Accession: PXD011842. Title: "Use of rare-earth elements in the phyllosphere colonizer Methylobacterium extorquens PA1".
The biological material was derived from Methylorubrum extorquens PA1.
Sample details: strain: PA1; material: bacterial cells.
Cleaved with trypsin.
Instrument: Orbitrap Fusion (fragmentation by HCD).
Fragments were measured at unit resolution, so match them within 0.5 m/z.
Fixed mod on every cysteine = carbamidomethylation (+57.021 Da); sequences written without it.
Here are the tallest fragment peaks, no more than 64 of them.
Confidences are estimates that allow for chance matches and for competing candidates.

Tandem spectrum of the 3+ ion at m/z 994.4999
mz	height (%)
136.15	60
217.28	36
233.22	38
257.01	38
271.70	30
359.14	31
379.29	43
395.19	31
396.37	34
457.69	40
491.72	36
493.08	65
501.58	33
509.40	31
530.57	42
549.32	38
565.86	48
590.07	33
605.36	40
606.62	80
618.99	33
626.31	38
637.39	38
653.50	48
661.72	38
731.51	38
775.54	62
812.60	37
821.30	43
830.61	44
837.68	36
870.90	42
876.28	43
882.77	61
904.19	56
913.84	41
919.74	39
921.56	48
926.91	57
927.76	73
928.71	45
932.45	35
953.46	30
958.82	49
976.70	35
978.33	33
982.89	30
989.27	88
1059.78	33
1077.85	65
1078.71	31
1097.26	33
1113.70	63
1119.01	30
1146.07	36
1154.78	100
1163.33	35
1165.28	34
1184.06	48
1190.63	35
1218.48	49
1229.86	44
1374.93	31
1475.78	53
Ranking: {"SANCLKNDNIVYIGDLIQKSEGEMLR isolated at M+1": 0.60, "SANCLKN[Deamidated]DNIVYIGDLIQKSEGEMLR": 0.20, "none of these": 0.20}
Neutral mass: 2980.478 Da (M+1 peak)
Ion assignments, assuming the first:
136.15: imm Y
509.40: b9²⁺
530.57: y14³⁺
565.86: b10²⁺
605.36: y5
821.30: y7
982.89: y17²⁺
1077.85: y9
1078.71: y9 isotope
1097.26: y19²⁺
1190.63: y10
1218.48: y21²⁺
1229.86: b11
1475.78: y13